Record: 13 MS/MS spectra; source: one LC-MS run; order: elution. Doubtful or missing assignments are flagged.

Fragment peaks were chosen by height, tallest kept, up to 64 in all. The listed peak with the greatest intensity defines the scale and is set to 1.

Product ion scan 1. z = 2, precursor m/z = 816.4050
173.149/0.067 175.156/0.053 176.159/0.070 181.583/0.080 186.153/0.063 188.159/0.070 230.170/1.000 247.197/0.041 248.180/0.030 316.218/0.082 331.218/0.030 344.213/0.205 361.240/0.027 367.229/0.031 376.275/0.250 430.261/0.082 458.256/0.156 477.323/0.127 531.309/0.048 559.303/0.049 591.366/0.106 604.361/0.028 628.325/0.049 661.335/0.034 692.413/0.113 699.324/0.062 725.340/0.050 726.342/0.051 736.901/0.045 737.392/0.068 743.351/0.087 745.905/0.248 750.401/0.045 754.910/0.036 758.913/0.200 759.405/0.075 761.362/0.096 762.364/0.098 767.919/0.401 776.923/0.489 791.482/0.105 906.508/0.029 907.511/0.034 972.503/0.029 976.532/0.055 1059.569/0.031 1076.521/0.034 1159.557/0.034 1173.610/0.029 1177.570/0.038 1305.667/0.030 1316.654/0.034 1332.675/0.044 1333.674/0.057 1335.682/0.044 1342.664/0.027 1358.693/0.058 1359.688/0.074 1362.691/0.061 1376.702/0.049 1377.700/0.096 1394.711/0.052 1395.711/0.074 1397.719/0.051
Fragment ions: {"376.275": "y1", "477.323": "y2", "591.366": "y3", "692.413": "y4", "791.482": "y5", "906.508": "y6", "344.213": "b1", "458.256": "b2", "559.303": "b3", "628.325": "b4-H3PO4", "743.351": "b5-H3PO4", "316.218": "a1", "430.261": "a2", "531.309": "a3", "230.170": "cleaved tag", "907.511": "y6 iso1"}
Matches:
  [+229.1629]-NNTS[+79.9663]DVTNTK[+229.1629] [98%]
Monoisotopic mass: 1630.7969 Da
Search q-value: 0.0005
Organism: Plasmodium falciparum

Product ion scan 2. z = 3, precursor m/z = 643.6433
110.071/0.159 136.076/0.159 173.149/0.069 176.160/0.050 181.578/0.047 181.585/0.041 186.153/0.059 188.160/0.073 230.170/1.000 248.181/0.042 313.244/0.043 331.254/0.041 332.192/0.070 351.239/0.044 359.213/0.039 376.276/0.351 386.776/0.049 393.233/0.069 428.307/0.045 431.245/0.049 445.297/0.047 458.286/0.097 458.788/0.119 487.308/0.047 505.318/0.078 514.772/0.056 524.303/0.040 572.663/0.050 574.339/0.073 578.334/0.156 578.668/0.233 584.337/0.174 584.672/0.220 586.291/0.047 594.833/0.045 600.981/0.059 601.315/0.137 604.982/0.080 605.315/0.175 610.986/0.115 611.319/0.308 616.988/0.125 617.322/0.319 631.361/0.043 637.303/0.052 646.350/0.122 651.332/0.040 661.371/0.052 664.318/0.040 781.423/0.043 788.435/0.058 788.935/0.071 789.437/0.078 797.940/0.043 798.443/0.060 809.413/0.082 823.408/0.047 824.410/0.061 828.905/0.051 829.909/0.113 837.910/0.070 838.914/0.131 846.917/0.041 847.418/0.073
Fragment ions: {"376.276": "y1", "505.318": "y2", "393.233": "b1", "332.192": "b3^2", "487.308": "y2-H2O", "574.339": "y3-H3PO4", "661.371": "y4-H3PO4", "646.350": "b3-NH3", "809.413": "b4-NH3", "610.986": "p-H3PO4^3", "136.076": "immonium Y", "230.170": "cleaved tag"}
Matches:
  [+229.1629]-YNRYTENSS[+79.9663]EK[+229.1629] [80%]
  [+229.1629]-YNRYTENS[+79.9663]SEK[+229.1629] [15%]
The peaks do not settle the modification site.
Organism: Plasmodium falciparum

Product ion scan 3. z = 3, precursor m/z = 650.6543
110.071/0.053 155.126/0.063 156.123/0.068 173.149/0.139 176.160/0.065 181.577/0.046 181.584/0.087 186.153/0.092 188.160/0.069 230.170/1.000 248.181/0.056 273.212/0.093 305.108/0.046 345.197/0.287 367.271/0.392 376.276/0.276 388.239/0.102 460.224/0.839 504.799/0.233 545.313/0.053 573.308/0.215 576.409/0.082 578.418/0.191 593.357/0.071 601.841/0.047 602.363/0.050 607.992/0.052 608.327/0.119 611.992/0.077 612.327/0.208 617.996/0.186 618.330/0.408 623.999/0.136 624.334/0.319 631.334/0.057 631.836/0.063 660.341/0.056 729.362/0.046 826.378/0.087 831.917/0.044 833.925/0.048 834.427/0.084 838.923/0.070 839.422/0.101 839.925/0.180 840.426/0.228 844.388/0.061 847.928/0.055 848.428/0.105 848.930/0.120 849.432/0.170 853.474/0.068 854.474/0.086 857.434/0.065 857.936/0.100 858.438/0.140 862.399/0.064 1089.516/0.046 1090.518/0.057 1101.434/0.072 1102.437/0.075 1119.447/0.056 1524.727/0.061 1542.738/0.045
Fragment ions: {"376.276": "y1", "367.271": "y2^2", "504.799": "y4^2", "345.197": "b1", "460.224": "b2", "573.308": "b3", "660.341": "b4", "729.362": "b5-H3PO4", "844.388": "b6-H3PO4", "1119.447": "b8-H3PO4", "545.313": "a3", "617.996": "p-H3PO4^3", "230.170": "cleaved tag", "618.330": "p-H3PO4^3 iso1"}
Matches:
  [+229.1629]-DDLSS[+79.9663]DC[+57.0215]DK[+229.1629]K[+229.1629] [95%]
  [+229.1629]-DDLS[+79.9663]SDC[+57.0215]DK[+229.1629]K[+229.1629] [5%]
The peaks do not settle the modification site.
Monoisotopic mass: 1948.9422 Da
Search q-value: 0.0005
Organism: Plasmodium falciparum

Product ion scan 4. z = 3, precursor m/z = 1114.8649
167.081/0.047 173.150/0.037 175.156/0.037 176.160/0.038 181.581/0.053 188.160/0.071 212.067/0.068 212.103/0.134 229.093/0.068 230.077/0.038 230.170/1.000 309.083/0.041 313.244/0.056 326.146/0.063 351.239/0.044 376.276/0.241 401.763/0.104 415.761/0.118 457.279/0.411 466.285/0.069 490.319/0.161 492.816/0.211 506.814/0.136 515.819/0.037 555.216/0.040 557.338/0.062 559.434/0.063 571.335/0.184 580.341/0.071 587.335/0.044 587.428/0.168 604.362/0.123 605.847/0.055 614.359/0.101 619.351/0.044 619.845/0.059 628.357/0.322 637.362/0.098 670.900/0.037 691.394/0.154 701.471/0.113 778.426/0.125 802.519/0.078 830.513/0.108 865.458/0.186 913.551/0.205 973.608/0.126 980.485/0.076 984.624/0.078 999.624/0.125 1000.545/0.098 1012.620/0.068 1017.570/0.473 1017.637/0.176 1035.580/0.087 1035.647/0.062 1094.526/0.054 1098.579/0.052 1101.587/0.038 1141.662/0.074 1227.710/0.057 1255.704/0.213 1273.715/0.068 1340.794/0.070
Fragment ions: {"376.276": "y1", "490.319": "y2", "604.362": "y3", "691.394": "y4", "778.426": "y5", "865.458": "y6", "980.485": "y7", "1094.526": "y8", "587.428": "b1", "701.471": "b2", "351.239": "b2^2", "830.513": "b3", "415.761": "b3^2", "587.335": "y3-NH3", "913.551": "b4-H3PO4", "457.279": "b4-H3PO4^2", "1012.620": "b5-H3PO4", "506.814": "b5-H3PO4^2", "1141.662": "b6-H3PO4", "571.335": "b6-H3PO4^2", "1255.704": "b7-H3PO4", "628.357": "b7-H3PO4^2", "559.434": "a1", "802.519": "a3", "212.103": "int(PN)", "229.093": "int(NN)", "230.077": "int(ND)", "326.146": "int(PNN)", "555.216": "int(PNNND)", "230.170": "cleaved tag"}
Matches:
  [+229.1629]-K[+229.1629]NET[+79.9663]VENIPNNNDNNNDSSSNNK[+229.1629] [99%]
Monoisotopic mass: 3341.5730 Da
Organism: Plasmodium falciparum

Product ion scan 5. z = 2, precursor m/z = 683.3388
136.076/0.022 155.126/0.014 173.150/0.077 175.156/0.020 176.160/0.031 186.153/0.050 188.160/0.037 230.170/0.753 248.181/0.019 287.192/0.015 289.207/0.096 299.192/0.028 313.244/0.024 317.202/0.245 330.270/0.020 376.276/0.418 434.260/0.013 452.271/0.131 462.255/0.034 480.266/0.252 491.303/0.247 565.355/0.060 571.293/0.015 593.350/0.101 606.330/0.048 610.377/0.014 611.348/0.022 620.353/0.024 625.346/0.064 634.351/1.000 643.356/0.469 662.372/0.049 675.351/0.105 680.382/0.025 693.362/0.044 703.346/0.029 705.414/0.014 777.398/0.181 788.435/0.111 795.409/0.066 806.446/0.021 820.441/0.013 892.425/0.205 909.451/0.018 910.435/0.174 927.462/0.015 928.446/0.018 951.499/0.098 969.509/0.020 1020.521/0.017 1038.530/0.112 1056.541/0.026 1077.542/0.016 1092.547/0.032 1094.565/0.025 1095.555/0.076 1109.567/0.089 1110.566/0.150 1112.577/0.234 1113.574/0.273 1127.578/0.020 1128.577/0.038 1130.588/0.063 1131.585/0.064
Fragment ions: {"376.276": "y1", "491.303": "y2", "606.330": "y3", "317.202": "b1", "480.266": "b2", "593.350": "b3", "675.351": "y4-H3PO4", "788.435": "y5-H3PO4", "951.499": "y6-H3PO4", "462.255": "b2-H2O", "662.372": "b4-H3PO4", "777.398": "b5-H3PO4", "892.425": "b6-H3PO4", "289.207": "a1", "452.271": "a2", "565.355": "a3", "634.351": "p-H3PO4^2", "136.076": "immonium Y", "230.170": "cleaved tag"}
Matches:
  [+229.1629]-SYIS[+79.9663]DDK[+229.1629] [99%]
Monoisotopic mass: 1364.6631 Da
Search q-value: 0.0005
Organism: Plasmodium falciparum

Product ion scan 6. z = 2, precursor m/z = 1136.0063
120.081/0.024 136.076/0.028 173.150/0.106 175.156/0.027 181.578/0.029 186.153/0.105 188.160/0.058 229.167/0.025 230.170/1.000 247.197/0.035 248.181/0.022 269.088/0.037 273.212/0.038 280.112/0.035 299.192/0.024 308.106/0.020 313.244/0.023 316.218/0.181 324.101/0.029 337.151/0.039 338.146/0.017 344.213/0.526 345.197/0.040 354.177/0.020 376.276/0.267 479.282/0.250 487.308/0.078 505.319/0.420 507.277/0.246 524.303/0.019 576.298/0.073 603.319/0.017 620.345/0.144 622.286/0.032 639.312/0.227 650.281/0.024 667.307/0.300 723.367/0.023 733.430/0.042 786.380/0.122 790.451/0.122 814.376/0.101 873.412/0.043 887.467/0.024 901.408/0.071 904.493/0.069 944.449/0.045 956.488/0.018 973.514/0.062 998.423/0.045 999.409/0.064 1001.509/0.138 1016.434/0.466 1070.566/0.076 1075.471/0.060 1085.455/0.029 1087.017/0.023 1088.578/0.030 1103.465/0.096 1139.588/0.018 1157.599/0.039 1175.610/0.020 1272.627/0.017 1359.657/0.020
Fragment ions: {"376.276": "y1", "505.319": "y2", "620.345": "y3", "733.430": "y4", "790.451": "y5", "904.493": "y6", "344.213": "b1", "507.277": "b2", "667.307": "b3", "814.376": "b4", "901.408": "b5", "1016.434": "b6", "1103.465": "b7", "487.308": "y2-H2O", "603.319": "y3-NH3", "887.467": "y6-NH3", "973.514": "y7-H3PO4", "1070.566": "y8-H3PO4", "1157.599": "y9-H3PO4", "1272.627": "y10-H3PO4", "1359.657": "y11-H3PO4", "650.281": "b3-NH3", "998.423": "b6-H2O", "999.409": "b6-NH3", "1085.455": "b7-H2O", "316.218": "a1", "479.282": "a2", "639.312": "a3", "786.380": "a4", "873.412": "a5", "1075.471": "a7", "1087.017": "p-H3PO4^2", "280.112": "int(C[+57.0215]F-CO)", "308.106": "int(C[+57.0215]F)", "324.101": "int(YC[+57.0215])", "120.081": "immonium F", "136.076": "immonium Y", "230.170": "cleaved tag"}
Matches:
  [+229.1629]-NYC[+57.0215]FSDSPS[+79.9663]NGIDEK[+229.1629] [90%]
  [+229.1629]-NYC[+57.0215]FSDS[+79.9663]PSNGIDEK[+229.1629] [10%]
The peaks do not settle the modification site.
Monoisotopic mass: 2269.9968 Da
Organism: Plasmodium falciparum

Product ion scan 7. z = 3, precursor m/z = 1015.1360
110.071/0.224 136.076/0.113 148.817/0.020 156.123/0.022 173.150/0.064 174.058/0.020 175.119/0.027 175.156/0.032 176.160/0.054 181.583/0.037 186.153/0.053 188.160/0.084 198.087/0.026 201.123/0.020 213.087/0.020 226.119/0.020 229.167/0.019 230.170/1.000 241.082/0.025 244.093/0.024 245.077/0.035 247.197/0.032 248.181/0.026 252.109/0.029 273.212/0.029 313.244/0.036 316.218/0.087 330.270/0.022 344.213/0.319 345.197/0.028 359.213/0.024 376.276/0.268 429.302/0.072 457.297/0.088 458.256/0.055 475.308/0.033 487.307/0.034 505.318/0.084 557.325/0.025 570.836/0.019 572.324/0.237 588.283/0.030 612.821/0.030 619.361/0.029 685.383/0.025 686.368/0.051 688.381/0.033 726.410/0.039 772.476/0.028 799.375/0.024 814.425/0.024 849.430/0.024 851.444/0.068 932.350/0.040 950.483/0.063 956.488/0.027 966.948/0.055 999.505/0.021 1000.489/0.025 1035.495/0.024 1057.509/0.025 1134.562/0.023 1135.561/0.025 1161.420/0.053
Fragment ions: {"376.276": "y1", "505.318": "y2", "619.361": "y3", "344.213": "b1", "457.297": "b2", "572.324": "b3", "686.368": "b4", "849.430": "b5", "950.483": "b6", "487.307": "y2-H2O", "688.381": "y4-H3PO4", "851.444": "y5-H3PO4", "316.218": "a1", "429.302": "a2", "136.076": "immonium Y", "230.170": "cleaved tag"}
Matches:
  [+229.1629]-NLDNYTYNEK[+229.1629]VS[+79.9663]DYS[+79.9663]NEK[+229.1629] [60%]
  [+229.1629]-NLDNYTY[+79.9663]NEK[+229.1629]VSDYS[+79.9663]NEK[+229.1629] [30%]
The peaks do not settle the modification site.
Organism: Plasmodium falciparum

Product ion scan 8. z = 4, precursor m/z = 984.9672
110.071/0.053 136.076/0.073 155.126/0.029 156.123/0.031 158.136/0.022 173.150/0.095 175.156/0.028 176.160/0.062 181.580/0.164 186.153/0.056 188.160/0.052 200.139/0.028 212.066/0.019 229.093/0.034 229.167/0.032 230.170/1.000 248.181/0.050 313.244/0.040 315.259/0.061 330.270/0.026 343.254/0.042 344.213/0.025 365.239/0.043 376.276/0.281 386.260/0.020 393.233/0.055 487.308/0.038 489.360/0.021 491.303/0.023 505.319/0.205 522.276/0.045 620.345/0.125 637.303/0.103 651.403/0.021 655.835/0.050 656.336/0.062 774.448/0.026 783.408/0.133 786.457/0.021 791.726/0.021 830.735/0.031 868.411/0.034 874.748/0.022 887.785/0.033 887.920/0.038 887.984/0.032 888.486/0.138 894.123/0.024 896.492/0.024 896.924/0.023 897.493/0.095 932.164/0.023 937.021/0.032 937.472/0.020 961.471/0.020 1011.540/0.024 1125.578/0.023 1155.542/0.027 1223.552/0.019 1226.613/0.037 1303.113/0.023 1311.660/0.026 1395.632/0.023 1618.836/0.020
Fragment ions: {"376.276": "y1", "505.319": "y2", "620.345": "y3", "783.408": "y4", "896.492": "y5", "393.233": "b1", "522.276": "b2", "637.303": "b3", "655.835": "b7^2", "487.308": "y2-H2O", "365.239": "a1", "136.076": "immonium Y", "230.170": "cleaved tag", "656.336": "b7^2 iso1"}
Matches:
  [+229.1629]-YEDSK[+229.1629]NDENYK[+229.1629]NS[+79.9663]DDDINNIYDEK[+229.1629] [55%]
  [+229.1629]-YEDSK[+229.1629]NDENY[+79.9663]K[+229.1629]NSDDDINNIYDEK[+229.1629] [30%]
The peaks do not settle the modification site.
Organism: Plasmodium falciparum

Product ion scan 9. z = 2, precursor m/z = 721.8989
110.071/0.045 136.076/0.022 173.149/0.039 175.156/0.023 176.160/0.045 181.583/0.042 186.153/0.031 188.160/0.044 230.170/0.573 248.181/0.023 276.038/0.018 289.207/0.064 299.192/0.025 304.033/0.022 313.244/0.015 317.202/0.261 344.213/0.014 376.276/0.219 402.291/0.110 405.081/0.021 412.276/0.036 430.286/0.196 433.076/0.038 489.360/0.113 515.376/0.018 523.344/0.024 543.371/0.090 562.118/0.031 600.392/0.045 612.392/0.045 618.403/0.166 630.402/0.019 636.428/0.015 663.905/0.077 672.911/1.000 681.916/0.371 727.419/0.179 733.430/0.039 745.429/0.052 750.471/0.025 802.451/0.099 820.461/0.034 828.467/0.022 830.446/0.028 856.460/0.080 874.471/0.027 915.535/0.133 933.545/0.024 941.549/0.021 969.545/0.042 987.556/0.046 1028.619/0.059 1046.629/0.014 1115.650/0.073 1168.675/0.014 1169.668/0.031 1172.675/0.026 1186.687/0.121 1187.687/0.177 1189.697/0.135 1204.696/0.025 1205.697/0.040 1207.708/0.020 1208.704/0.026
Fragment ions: {"376.276": "y1", "489.360": "y2", "618.403": "y3", "733.430": "y4", "317.202": "b1", "430.286": "b2", "543.371": "b3", "600.392": "y3-H2O", "802.451": "y5-H3PO4", "915.535": "y6-H3PO4", "1028.619": "y7-H3PO4", "412.276": "b2-H2O", "612.392": "b4-H3PO4", "727.419": "b5-H3PO4", "856.460": "b6-H3PO4", "969.545": "b7-H3PO4", "289.207": "a1", "402.291": "a2", "515.376": "a3", "672.911": "p-H3PO4^2", "230.170": "cleaved tag"}
Matches:
  [+229.1629]-SIIS[+79.9663]DELK[+229.1629] [99%]
Monoisotopic mass: 1441.7835 Da
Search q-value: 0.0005
Organism: Plasmodium falciparum

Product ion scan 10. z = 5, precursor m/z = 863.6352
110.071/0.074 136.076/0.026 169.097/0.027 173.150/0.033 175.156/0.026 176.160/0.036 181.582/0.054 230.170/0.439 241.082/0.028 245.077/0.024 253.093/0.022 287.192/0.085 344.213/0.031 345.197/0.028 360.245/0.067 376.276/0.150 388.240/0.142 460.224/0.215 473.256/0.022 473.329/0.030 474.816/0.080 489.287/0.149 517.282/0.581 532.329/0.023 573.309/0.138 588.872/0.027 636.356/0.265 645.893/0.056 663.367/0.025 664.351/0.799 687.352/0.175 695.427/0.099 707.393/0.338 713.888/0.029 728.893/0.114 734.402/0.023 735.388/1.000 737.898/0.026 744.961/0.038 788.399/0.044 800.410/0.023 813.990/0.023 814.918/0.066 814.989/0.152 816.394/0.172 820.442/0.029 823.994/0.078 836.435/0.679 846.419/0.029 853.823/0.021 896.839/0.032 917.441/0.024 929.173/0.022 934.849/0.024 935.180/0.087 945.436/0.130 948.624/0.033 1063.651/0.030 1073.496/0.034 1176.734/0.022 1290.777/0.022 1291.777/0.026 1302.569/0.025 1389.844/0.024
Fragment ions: {"376.276": "y1", "948.624": "y4", "474.816": "y4^2", "1063.651": "y5", "532.329": "y5^2", "1176.734": "y6", "588.872": "y6^2", "1290.777": "y7", "645.893": "y7^2", "1389.844": "y8", "695.427": "y8^2", "744.961": "y9^2", "345.197": "b1", "460.224": "b2", "573.309": "b3", "687.352": "b4", "816.394": "b5", "945.436": "b6", "1073.496": "b7", "788.399": "a5", "917.441": "a6", "110.071": "immonium H", "136.076": "immonium Y", "230.170": "cleaved tag", "1291.777": "y7 iso1"}
Matches:
  [+229.1629]-DDINEEQNNIDEIYK[+229.1629]S[+79.9663]DDHVVNLDNTK[+229.1629]K[+229.1629] [65%]
  [+229.1629]-DDINEEQNNIDEIY[+79.9663]K[+229.1629]SDDHVVNLDNTK[+229.1629]K[+229.1629] [30%]
The peaks do not settle the modification site.
Organism: Plasmodium falciparum

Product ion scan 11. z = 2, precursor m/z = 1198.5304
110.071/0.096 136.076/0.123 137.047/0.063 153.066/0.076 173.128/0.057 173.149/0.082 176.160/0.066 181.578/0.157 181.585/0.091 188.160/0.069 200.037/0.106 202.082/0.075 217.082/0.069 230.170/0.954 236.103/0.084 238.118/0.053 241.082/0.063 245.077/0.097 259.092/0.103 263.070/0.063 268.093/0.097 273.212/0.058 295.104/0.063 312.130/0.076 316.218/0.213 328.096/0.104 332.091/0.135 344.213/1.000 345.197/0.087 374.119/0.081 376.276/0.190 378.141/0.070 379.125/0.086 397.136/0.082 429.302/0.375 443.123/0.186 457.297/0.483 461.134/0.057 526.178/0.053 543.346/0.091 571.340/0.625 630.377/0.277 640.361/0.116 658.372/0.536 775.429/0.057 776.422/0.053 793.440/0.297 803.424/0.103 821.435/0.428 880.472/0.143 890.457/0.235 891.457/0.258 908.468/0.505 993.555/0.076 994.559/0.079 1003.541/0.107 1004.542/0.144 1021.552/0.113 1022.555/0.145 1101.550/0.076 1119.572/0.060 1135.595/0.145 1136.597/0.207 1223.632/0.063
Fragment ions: {"344.213": "b1", "457.297": "b2", "571.340": "b3", "658.372": "b4", "821.435": "b5", "908.468": "b6", "1021.552": "b7", "1135.595": "b8", "640.361": "b4-H2O", "803.424": "b5-H2O", "890.457": "b6-H2O", "1003.541": "b7-H2O", "316.218": "a1", "429.302": "a2", "543.346": "a3", "630.377": "a4", "793.440": "a5", "880.472": "a6", "993.555": "a7", "202.082": "int(NS)", "217.082": "int(DE-CO)", "241.082": "int(EE-H2O)", "245.077": "int(DE)", "259.092": "int(EE)", "263.070": "int(M[+15.9949]D)", "374.119": "int(DEE)", "136.076": "immonium Y", "230.170": "cleaved tag", "891.457": "b6-H2O iso1", "994.559": "a7 iso1", "1022.555": "b7 iso1"}
Matches:
  [+229.1629]-NINSYSINSNQS[+79.9663]M[+15.9949]DEELL [50%]
  [+229.1629]-NINSYSINS[+79.9663]NQSM[+15.9949]DEELL [40%]
The peaks do not settle the modification site.
Organism: Plasmodium falciparum

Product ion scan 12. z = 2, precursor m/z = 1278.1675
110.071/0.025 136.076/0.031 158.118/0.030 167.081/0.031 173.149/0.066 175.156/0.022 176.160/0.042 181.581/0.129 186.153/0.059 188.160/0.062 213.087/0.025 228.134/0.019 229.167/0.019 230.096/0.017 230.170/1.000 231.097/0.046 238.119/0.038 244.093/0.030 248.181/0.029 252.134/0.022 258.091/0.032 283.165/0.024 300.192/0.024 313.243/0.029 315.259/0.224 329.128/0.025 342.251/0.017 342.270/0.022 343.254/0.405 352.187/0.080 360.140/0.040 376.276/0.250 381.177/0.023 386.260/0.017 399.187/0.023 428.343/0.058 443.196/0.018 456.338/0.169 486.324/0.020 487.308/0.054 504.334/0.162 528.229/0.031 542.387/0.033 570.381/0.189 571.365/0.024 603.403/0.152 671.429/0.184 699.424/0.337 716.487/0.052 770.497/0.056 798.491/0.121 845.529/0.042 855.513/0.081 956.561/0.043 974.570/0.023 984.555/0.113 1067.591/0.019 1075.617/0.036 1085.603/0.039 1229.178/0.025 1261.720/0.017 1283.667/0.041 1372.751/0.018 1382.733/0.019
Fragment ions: {"376.276": "y1", "504.334": "y2", "603.403": "y3", "716.487": "y4", "845.529": "y5", "974.570": "y6", "1075.617": "y7", "343.254": "b1", "456.338": "b2", "570.381": "b3", "699.424": "b4", "798.491": "b5", "855.513": "b6", "984.555": "b7", "1085.603": "b8", "486.324": "y2-H2O", "487.308": "y2-NH3", "956.561": "y6-H2O", "1372.751": "y10-H3PO4", "1067.591": "b8-H2O", "1283.667": "b10-H3PO4", "1382.733": "b11-H3PO4", "315.259": "a1", "428.343": "a2", "542.387": "a3", "671.429": "a4", "770.497": "a5", "1229.178": "p-H3PO4^2", "213.087": "int(ET-H2O)", "228.134": "int(IN)", "231.097": "int(ET)", "244.093": "int(NE)", "360.140": "int(ETE)", "230.170": "cleaved tag"}
Matches:
  [+229.1629]-LINEVGETES[+79.9663]VTEEIVQK[+229.1629] [65%]
  [+229.1629]-LINEVGET[+79.9663]ESVTEEIVQK[+229.1629] [30%]
The peaks do not settle the modification site.
Organism: Plasmodium falciparum

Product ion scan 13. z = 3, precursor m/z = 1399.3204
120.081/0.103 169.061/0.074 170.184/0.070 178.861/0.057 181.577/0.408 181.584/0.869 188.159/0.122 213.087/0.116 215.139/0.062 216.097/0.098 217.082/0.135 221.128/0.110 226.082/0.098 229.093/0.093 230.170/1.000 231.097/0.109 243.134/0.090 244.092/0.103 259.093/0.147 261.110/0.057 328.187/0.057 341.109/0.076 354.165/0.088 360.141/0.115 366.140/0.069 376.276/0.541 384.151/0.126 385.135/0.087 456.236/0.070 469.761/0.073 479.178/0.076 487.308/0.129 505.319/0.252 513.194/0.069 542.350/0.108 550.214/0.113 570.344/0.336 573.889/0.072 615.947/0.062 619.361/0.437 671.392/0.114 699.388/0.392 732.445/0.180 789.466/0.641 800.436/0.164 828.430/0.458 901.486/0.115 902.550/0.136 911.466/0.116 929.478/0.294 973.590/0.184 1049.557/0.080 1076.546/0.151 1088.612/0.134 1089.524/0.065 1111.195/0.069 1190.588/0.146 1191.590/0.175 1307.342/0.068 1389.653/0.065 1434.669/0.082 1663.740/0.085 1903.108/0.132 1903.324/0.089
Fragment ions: {"376.276": "y1", "505.319": "y2", "619.361": "y3", "732.445": "y4", "789.466": "y5", "902.550": "y6", "973.590": "y7", "1088.612": "y8", "487.308": "y2-H2O", "213.087": "b2-H3PO4", "570.344": "b3-H3PO4", "699.388": "b4-H3PO4", "828.430": "b5-H3PO4", "929.478": "b6-H3PO4", "1076.546": "b7-H3PO4", "1190.588": "b8-H3PO4", "215.139": "int(IE-CO)", "216.097": "int(NT)", "217.082": "int(DT)", "226.082": "int(NE-H2O)", "229.093": "int(NN)", "231.097": "int(ET)", "243.134": "int(IE)", "244.092": "int(NE)", "259.093": "int(EE)", "328.187": "int(IVD)", "360.141": "int(EET)", "479.178": "int(DTFD)", "120.081": "immonium F", "230.170": "cleaved tag", "1191.590": "b8-H3PO4 iso1"}
Matches:
  [+42.0106]-ST[+79.9663]K[+229.1629]EETFNNENDIEGNTEEIVDTFDALGLNEK[+229.1629] [35%]
  [+42.0106]-S[+79.9663]TK[+229.1629]EETFNNENDIEGNTEEIVDTFDALGLNEK[+229.1629] [30%]
  [+42.0106]-STK[+229.1629]EET[+79.9663]FNNENDIEGNTEEIVDTFDALGLNEK[+229.1629] [20%]
The peaks do not settle the modification site.
Organism: Plasmodium falciparum

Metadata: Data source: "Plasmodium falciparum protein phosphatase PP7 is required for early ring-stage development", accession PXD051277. This sample is of Plasmodium falciparum 3D7 origin. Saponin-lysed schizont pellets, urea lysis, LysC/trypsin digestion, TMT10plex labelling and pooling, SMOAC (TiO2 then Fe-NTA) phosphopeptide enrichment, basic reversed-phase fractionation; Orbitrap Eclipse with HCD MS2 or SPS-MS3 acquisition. Sample details: strain: 3D7 DiCre PP7-HA:loxP; material: schizonts (saponin-lysed parasite pellet); medium: RPMI 1640 with Albumax II in human erythrocytes; extract: SMOAC phosphopeptide enrichment, basic reversed-phase fractionation; tmt channels: vehicle (DMSO) vs rapamycin-induced PP7 disruption, 5 each; fraction: fraction 4. Cleavage enzyme: trypsin. Instrument: Orbitrap Eclipse, HCD.